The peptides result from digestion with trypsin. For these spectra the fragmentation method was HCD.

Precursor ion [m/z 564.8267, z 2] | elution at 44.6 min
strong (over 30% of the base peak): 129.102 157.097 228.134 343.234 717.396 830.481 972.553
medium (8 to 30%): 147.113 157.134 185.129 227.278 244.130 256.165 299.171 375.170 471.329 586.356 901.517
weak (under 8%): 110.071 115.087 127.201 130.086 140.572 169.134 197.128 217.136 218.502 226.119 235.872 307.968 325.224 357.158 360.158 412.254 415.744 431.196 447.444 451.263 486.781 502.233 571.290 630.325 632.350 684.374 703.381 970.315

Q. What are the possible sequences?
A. {"[+43.0058]-IAALMDKPVK": "probable, 85%"}

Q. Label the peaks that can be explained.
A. 147.113 is y(1); 343.234 is y(3); 471.329 is y(4); 586.356 is y(5); 717.396 is y(6); 830.481 is y(7); 415.744 is y(7)^2; 901.517 is y(8); 451.263 is y(8)^2; 972.553 is y(9); 486.781 is y(9)^2; 157.097 is b(1); 228.134 is b(2); 299.171 is b(3); 412.254 is b(4); 130.086 is y(1)-NH3; 325.224 is y(3)-H2O; 129.102 is a(1); 157.134 is internal AL-CO; 169.134 is internal PV-CO; 185.129 is internal AL; 197.128 is internal PV; 244.130 is internal DK; 256.165 is internal AAL; 360.158 is internal LMD; 375.170 is internal MDK; 431.196 is internal ALMD

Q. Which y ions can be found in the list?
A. y1, y3, y4, y5, y6, y7, y8 and y9.

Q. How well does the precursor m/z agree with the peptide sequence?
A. Error +1.4 ppm vs. calculated m/z 564.8259.

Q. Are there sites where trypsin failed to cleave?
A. Zero missed sites.

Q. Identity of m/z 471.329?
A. At m/z 471.329: y(4), corresponding to the last 4 residues (KPVK), charge 1+.